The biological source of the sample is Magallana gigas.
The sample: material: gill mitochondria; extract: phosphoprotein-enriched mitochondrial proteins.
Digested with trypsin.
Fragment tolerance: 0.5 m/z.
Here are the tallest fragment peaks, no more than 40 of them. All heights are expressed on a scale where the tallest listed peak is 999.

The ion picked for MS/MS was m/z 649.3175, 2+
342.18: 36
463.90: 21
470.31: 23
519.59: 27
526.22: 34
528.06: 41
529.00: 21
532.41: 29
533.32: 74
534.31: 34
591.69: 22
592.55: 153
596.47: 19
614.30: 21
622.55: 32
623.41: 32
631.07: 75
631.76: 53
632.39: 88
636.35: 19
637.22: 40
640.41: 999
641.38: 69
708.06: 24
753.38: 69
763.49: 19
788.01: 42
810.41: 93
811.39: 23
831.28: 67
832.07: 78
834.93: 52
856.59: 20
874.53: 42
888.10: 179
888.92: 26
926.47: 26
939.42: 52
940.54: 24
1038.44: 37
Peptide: QMVEGLNTYSR 0.90
Elemental formula: C54H88N16O19S
Calculated monoisotopic mass: 1296.6132 Da
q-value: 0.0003
Neutral mass: 1296.620 Da
Residues the ladder does not order: Q1-M2, L6-N7, T8-R11
Assigned peaks: 342.18 = b3-NH3+, 526.22 = y4+, 753.38 = y6+, 810.41 = y7+, 811.39 = y7+ 13C, 939.42 = y8+, 940.54 = y8+ 13C, 1038.44 = y9+